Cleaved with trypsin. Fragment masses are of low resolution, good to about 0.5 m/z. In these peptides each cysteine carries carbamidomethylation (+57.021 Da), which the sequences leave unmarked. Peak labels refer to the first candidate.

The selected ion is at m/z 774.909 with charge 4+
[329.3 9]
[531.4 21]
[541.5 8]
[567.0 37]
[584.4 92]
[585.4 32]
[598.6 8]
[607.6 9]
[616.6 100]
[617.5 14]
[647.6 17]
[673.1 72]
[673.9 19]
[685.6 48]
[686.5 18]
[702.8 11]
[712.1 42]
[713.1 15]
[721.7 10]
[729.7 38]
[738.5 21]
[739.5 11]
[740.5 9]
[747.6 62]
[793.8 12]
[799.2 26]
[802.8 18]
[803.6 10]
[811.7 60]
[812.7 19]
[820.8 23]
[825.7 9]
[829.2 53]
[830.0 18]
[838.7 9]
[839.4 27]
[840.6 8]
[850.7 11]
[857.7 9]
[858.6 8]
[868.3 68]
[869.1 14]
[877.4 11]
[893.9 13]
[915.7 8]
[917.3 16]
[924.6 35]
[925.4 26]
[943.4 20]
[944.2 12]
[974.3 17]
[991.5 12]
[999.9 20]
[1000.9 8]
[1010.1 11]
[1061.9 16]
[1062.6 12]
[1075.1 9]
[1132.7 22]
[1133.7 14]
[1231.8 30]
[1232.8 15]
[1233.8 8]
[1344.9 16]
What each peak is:
m/z 616.6: b12^2
m/z 584.4: y6
m/z 673.1: b13^2
m/z 868.3: y17-H2O^2
m/z 811.7: y16-H2O^2
m/z 829.2: b16^2
m/z 685.6: y7
m/z 729.7: b14^2
m/z 567.0: b11^2
m/z 585.4: y6 13C
m/z 1231.8: b12
m/z 820.8: y16^2
m/z 1132.7: b11
m/z 738.5: y8-H2O
m/z 943.4: b18^2
m/z 999.9: b19^2
m/z 686.5: y7 13C
m/z 1344.9: b13
m/z 1232.8: b12 13C
m/z 1133.7: b11 13C
m/z 893.9: b17^2
m/z 793.8: b15^2
m/z 877.4: y17^2
m/z 739.5: y8-H2O 13C
m/z 329.3: y3
m/z 857.7: y9
m/z 541.5: y11-H2O^2
What it could be:
1. M[Oxidation]GTGVDELLEAVLLQAEVLELTATPSAPGR: 90%
Calculated monoisotopic mass: 3095.6060 Da
Explained intensity: 59%
Precursor neutral mass: 3095.607 Da